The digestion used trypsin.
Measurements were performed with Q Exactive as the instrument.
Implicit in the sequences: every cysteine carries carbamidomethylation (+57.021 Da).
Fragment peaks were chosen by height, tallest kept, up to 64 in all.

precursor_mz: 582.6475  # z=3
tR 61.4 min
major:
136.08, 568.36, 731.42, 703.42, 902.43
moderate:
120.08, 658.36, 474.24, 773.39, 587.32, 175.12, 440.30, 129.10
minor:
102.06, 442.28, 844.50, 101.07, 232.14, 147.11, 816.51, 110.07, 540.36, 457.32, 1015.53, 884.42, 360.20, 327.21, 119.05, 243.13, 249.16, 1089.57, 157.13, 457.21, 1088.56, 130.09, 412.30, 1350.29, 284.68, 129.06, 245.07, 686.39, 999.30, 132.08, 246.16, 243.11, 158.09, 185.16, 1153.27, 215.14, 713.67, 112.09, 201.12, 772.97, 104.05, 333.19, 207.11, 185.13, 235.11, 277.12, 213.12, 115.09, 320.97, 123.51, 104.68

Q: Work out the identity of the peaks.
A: 101.07 -> imm(Q); 102.06 -> imm(E); 112.09 -> imm(R-NH3); 120.08 -> b2-NH3++; 136.08 -> imm(Y); 157.13 -> internal AL-CO; 158.09 -> y1-NH3; 175.12 -> y1; 185.13 -> internal AL; 215.14 -> internal IE-CO; 232.14 -> y2; 243.11 -> internal NQ; 243.13 -> internal IE; 245.07 -> internal ED; 284.68 -> b5++; 327.21 -> b3; 360.20 -> y3; 412.30 -> a4; 440.30 -> b4; 457.21 -> y4-NH3; 474.24 -> y4; 540.36 -> a5; 568.36 -> b5; 587.32 -> y5; 658.36 -> y6; 703.42 -> a6; 731.42 -> b6; 773.39 -> y7; 816.51 -> a7; 844.50 -> b7; 884.42 -> y8-H2O; 902.43 -> y8; 1015.53 -> y9; 1088.56 -> b9

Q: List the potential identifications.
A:
  RVALQYIEDALNQGR, probability 99%

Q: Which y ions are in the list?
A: y1, y2, y3, y4, y5, y6, y7, y8 and y9.

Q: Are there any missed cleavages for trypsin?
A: Missed sites: 1, after R1.

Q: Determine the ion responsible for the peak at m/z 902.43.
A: Ion: y8. m/z: 902.43. Corresponds to the last 8 residues (EDALNQGR), charge 1+.

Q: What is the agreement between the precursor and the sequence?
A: Calculated m/z: 582.6480; error: -0.8 ppm.